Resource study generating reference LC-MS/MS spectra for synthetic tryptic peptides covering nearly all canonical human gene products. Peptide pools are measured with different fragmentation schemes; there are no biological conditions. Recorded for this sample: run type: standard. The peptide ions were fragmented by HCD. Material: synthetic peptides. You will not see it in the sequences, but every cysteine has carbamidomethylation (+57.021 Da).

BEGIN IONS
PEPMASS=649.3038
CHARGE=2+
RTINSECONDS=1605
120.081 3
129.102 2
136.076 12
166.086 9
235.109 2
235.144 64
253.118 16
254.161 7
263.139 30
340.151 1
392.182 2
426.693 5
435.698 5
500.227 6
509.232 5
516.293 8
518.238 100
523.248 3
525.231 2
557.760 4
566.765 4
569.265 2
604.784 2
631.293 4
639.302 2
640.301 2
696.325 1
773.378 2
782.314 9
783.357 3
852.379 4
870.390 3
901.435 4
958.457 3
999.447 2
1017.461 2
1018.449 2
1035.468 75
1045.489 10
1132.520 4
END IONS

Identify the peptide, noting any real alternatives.
YVPRPCQGSSF
Match probability: 99%

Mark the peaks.
120.081 is Imm-F, 136.076 is Imm-Y, 166.086 is y1, 235.109 is y2-H2O, 235.144 is a2, 253.118 is y2, 254.161 is int(PR), 263.139 is b2, 340.151 is y3, 509.232 is y9-H2O^2, 516.293 is b4, 518.238 is y9^2, 523.248 is b9^2, 525.231 is y5, 557.760 is b10-H2O^2, 566.765 is b10^2, 639.302 is int(PRPCQ), 640.301 is precursor-H2O^2, 696.325 is int(PRPCQG), 773.378 is b6, 782.314 is y7, 901.435 is b7, 958.457 is b8, 1017.461 is y9-H2O, 1018.449 is y9-NH3, 1035.468 is y9, 1045.489 is b9, 1132.520 is b10

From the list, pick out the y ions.
y1, y2, y3, y5, y7 and y9.